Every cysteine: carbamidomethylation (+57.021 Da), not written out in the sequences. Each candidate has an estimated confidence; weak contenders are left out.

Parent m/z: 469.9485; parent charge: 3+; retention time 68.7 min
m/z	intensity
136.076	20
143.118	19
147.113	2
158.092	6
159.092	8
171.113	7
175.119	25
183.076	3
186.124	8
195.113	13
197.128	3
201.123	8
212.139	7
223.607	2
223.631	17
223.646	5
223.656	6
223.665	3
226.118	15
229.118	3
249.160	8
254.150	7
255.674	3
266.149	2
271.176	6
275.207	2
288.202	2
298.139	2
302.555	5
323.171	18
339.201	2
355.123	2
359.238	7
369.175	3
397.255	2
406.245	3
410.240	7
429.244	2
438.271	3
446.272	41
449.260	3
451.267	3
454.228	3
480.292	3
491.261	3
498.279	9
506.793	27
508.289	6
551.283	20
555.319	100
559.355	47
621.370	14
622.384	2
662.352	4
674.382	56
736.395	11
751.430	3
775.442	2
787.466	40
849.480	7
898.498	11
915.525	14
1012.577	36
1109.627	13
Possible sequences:
#1 IGKPPQIDISALR (high, 99%)
PTMs: none
Molecular formula: C63H110N18O18
Calculated mass: 1406.8245 Da
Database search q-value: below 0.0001
Taxon: Cajanus cajan
Residues the ladder does not order: I1-G2
Peak identities: a2 = 143.118 | y1-NH3 = 158.092 | b2 = 171.113 | y1 = 175.119 | GK internal = 186.124 | PP internal = 195.113 | IS internal = 201.123 | PQ internal = 226.118 | ID internal = 229.118 | y2-NH3 = 271.176 | y2 = 288.202 | PPQ internal = 323.171 | PQI internal = 339.201 | y3 = 359.238 | y4-NH3 = 429.244 | y4 = 446.272 | y8-H2O^2 = 449.260 | KPPQ internal = 451.267 | PQID internal = 454.228 | y9-NH3^2 = 498.279 | y9^2 = 506.793 | PPQID internal = 551.283 | y10^2 = 555.319 | y5 = 559.355 | b6 = 621.370 | y6 = 674.382 | y7 = 787.466 | b8 = 849.480 | y8-NH3 = 898.498 | y8 = 915.525 | y9 = 1012.577 | y10 = 1109.627

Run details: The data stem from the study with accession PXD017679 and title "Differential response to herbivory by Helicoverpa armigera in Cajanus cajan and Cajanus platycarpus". In terms of species, the sample is from Cajanus cajan. Sample details: material: leaf. The digest was prepared with trypsin. MS instrument: Q Exactive HF.